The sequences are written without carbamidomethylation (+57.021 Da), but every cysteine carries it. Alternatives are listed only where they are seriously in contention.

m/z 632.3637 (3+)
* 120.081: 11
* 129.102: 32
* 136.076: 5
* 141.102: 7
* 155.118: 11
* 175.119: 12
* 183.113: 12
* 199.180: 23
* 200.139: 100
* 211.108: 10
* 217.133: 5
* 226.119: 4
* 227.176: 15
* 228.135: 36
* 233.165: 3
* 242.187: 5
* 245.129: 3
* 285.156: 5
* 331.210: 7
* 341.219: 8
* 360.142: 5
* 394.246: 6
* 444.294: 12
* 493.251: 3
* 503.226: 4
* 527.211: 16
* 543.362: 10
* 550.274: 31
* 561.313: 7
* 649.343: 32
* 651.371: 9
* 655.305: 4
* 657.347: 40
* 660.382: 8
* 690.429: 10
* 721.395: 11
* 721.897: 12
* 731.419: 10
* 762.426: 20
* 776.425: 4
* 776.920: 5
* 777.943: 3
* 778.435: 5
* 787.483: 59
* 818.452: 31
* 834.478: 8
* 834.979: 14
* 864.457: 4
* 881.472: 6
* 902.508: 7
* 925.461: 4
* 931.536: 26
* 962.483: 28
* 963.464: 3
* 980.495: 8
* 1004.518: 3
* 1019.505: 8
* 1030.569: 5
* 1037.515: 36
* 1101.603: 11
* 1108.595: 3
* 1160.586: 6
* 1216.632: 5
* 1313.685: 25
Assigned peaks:
y1	175.119
y3	331.210
y4	444.294
y5	543.362
y6	690.429
y7	787.483
y7++	394.246
y8	902.508
y9	1030.569
y10	1101.603
y11	1216.632
y12	1313.685
y12++	657.347
y13++	721.395
y14++	777.943
y15++	834.478
b2	228.135
b3	341.219
b10	1108.595
b2-NH3	211.108
a2	200.139
internal IL-CO	199.180
internal PF-CO	217.133
internal IL	227.176
internal LK	242.187
internal PF	245.129
internal PN[+0.9840]AQD	527.211
imm(F)	120.081
y13++ isotope	721.897
y15++ isotope	834.979
Sequence: NILLKPN[+0.9840]AQDPFVLGVR (98%)
Mods: deamidation on N7 | Molecular formula: C87H143N23O24 | Calculated monoisotopic mass: 1894.0676 Da | Error: +0.9 ppm | Intensity explained: 56% | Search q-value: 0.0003 | Source protein: Protoporphyrinogen oxidase (KIW84_064321, A0A9D5A5Z7) | Species: Pisum sativum | Observed mass: 1894.069 Da | Residues the ladder does not order: N1-I2, G15-V16

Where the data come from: Organism(s): Lathyrus oleraceus. The proteins were cleaved with trypsin. Source instrument: Orbitrap Eclipse.